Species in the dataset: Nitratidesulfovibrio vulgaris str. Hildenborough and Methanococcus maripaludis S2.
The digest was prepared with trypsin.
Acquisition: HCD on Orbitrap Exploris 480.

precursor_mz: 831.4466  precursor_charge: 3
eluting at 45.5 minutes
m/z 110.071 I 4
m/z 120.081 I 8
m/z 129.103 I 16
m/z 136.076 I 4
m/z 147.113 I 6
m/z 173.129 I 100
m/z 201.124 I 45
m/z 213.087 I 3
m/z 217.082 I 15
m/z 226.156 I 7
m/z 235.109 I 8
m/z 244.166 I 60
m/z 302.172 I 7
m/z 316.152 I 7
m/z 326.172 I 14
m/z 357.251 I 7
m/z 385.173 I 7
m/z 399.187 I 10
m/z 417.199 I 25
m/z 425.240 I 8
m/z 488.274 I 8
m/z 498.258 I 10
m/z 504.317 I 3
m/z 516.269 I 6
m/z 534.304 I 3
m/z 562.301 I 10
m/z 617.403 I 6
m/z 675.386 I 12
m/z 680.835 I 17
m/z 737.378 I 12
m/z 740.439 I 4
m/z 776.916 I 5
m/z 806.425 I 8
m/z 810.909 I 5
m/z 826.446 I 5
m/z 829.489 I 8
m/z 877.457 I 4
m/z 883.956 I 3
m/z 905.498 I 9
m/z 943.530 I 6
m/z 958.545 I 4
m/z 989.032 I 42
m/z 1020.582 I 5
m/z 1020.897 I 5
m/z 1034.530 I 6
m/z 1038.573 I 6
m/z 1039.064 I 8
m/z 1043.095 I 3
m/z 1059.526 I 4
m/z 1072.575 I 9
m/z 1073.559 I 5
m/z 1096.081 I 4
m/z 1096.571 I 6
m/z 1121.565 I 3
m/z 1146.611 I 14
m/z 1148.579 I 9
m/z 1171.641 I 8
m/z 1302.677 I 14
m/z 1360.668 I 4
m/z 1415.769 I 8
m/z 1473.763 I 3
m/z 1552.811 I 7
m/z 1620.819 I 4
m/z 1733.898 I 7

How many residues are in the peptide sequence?
It contains 22 residues.

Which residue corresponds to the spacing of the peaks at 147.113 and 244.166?
It works out to 97.053, which fits proline (P) (residue mass 97.053).

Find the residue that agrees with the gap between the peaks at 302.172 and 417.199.
The gap comes to 115.027. The residue that fits is aspartate (D), residue mass 115.027.

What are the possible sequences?
  SITDVPIDVHLMVENPDLFIPK 0.99

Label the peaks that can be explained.
imm. H at 110.071, imm. F at 120.081, y1-H2O at 129.103, y1 at 147.113, a2 at 173.129, b2 at 201.124, internal PD at 213.087, internal TD at 217.082, y2-H2O at 226.156, y2 at 244.166, b3 at 302.172, internal TDV at 316.152, internal PID at 326.172, y3 at 357.251, b4-H2O at 399.187, b4 at 417.199, internal DVPI at 425.240, a5 at 488.274, b5-H2O at 498.258, y4 at 504.317, b5 at 516.269, internal PIDVH at 562.301, y5 at 617.403, internal PIDVHL at 675.386, y13^2 at 776.916, y14^2 at 826.446, y7 at 829.489, y15^2 at 883.956, y8 at 943.530, y17^2 at 989.032, y18^2 at 1038.573, y9 at 1072.575, y19^2 at 1096.081, y20^2 at 1146.611, y10 at 1171.641, y11 at 1302.677, y12 at 1415.769, y13 at 1552.811

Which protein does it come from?
Ribulose-phosphate 3-epimerase (rpe, Q6LY77, Methanococcus maripaludis), residues 56 to 77.

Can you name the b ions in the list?
b2, b3, b4 and b5.

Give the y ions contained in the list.
y1, y2, y3, y4, y5, y7, y8, y9, y10, y11, y12, y13, y14, y15, y17, y18, y19 and y20.